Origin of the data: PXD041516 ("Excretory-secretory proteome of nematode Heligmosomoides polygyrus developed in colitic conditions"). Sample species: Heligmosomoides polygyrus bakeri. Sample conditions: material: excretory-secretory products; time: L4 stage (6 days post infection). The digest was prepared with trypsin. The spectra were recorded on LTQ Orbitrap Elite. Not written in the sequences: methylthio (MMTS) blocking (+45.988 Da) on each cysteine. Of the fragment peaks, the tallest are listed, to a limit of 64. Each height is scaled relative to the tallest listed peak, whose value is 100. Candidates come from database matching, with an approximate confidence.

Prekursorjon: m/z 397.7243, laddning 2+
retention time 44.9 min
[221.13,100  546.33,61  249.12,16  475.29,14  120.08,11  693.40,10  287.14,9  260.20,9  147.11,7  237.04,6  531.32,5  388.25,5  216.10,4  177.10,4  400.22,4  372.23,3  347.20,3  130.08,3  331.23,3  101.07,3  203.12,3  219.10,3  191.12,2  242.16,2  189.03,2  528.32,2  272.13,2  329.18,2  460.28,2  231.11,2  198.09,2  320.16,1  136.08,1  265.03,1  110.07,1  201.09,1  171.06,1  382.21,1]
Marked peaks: y(1) +K (147.11), y(2) +L (260.20), y(3) +A (331.23), y(4) +G (388.25), y(5) +S (475.29), y(6) +A (546.33), y(7) +F (693.40), y(7)²⁺ (347.20), b(3) +TFA (320.16), y(6)-H2O (528.32), a(2) (221.13), internal ASG-H2O (198.09), internal ASG (216.10), internal ASGA (287.14), internal SGAL (329.18), imm. F (120.08)
Candidate peptides:
1. TFASGALK, probability 0.99
Modifications: none | Chemical formula: C36H59N9O11 | Mass error: +0.8 ppm | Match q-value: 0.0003 | Source protein: Secreted protein (HPBE_LOCUS15233, A0A3P7ZP34) | Organism: Heligmosomoides polygyrus | Stretches of unproven order: none